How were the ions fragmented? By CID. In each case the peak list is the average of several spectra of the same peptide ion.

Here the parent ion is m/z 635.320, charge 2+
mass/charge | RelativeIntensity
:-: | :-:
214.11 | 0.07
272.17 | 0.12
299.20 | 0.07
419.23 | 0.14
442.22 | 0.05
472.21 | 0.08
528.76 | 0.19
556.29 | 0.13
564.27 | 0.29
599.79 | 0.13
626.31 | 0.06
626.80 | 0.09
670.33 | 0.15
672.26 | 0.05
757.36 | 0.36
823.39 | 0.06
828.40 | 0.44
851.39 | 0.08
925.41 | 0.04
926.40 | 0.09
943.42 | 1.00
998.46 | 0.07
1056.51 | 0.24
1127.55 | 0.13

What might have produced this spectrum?
AAAIDASNHFPR
How sure: 0.99

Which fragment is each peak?
214.11 -> b3 | 272.17 -> y2 | 419.23 -> y3 | 442.22 -> b5 | 472.21 -> y8++ | 528.76 -> y9++ | 556.29 -> y4 | 564.27 -> y10++ | 599.79 -> y11++ | 626.31 -> precursor-H2O++ | 626.80 -> precursor-NH3++ | 670.33 -> y5 | 757.36 -> y6 | 823.39 -> a9 | 828.40 -> y7 | 851.39 -> b9 | 925.41 -> y8-H2O | 926.40 -> y8-NH3 | 943.42 -> y8 | 998.46 -> b10 | 1056.51 -> y9 | 1127.55 -> y10

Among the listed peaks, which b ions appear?
b3, b5, b9 and b10.

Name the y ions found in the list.
y2, y3, y4, y5, y6, y7, y8, y9, y10 and y11.